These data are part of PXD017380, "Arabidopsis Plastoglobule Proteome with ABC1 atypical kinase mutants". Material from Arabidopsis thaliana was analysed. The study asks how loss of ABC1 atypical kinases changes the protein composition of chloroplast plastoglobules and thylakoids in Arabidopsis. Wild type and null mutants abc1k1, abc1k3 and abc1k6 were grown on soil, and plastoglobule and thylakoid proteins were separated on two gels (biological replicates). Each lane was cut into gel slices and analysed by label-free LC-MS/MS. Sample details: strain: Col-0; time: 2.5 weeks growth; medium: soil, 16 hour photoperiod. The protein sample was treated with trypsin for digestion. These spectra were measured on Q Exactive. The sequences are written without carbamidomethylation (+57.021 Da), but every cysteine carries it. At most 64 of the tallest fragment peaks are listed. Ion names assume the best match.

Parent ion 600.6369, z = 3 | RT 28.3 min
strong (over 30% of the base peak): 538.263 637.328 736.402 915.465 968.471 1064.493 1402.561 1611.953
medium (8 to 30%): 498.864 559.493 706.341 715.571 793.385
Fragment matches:
y6	706.341
y7 +S	793.385
y10 +PSS	1064.493
b5	538.263
b6 +V	637.328
b7 +V	736.402
Rank 1: THLADVVPSSSPTTMEK
Estimated probability: 90%
Monoisotopic mass: 1798.8771 Da; Matched intensity: 54%; Bonds covered: 5 of 16; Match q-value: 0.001; Observed mass: 1798.889 Da; Order not shown by the fragments: T1-D5, P8-S10, P12-K17